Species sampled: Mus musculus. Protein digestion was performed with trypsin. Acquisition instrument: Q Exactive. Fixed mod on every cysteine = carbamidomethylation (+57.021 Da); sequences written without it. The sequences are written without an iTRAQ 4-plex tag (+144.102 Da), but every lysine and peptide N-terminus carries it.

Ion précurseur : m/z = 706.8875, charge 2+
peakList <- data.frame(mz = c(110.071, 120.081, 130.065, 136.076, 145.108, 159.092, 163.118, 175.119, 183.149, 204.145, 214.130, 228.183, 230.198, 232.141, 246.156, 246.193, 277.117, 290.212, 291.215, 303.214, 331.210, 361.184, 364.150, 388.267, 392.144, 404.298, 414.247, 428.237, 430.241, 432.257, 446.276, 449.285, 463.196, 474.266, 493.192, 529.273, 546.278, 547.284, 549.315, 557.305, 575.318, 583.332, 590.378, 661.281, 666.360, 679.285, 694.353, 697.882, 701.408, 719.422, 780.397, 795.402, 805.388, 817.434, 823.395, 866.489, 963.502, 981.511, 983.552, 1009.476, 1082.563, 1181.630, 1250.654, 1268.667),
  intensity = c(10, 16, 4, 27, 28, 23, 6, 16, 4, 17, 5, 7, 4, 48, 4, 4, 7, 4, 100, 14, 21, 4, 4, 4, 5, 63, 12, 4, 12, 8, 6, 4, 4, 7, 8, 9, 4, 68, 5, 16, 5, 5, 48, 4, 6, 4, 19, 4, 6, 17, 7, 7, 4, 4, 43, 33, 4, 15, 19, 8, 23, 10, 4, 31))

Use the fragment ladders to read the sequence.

Neutral precursor mass: 1411.760 Da, from m/z 706.8875 at charge 2+.

y-ion series, C-terminus onward, starting at 19.018 (water plus a proton):
y1 291.215: +272.197 = K(+144.10)
y2 404.298: +113.083 = L/I
y3 590.378: +186.080 = W
y4 719.422: +129.044 = E
y5 866.489: +147.067 = F
y6 981.511: +115.022 = D
y7 1082.563: +101.052 = T
y8 1181.630: +99.067 = V
How far from the last y ion to MH+? 231.14 = S with the terminal +144.10

b series from the N-terminal end, starting value H+ (1.007):
b1 232.141: +231.134 = S with the terminal +144.10
b2 331.210: +99.069 = V
b3 432.257: +101.047 = T
b4 547.284: +115.027 = D
b5 694.353: +147.069 = F
b6 823.395: +129.042 = E
b7 1009.476: +186.081 = W
Whole peptide (MH+, less water) minus the last b ion: 385.28 = perhaps K(+144.10) + L/I (order unknown)

The peptide assignment is SVTDFEWLK, for which the calculated mass is 1411.759 Da. The masses do not tell L from I, so that choice is not read from the ladders.

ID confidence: 0.99
Fragment ions: 120.081 immonium F | 145.108 tag ion | 159.092 immonium W | 204.145 a1 | 232.141 b1 | 277.117 internal FE | 291.215 y1 | 303.214 a2 | 331.210 b2 | 364.150 internal TDF | 392.144 internal DFE | 404.298 y2 | 414.247 b3-H2O | 432.257 b3 | 463.196 internal FEW | 493.192 internal TDFE | 529.273 b4-H2O | 547.284 b4 | 590.378 y3 | 666.360 a5 | 694.353 b5 | 697.882 parent-H2O^2+ | 701.408 y4-H2O | 719.422 y4 | 795.402 a6 | 805.388 b6-H2O | 823.395 b6 | 866.489 y5 | 963.502 y6-H2O | 981.511 y6 | 1009.476 b7 | 1082.563 y7 | 1181.630 y8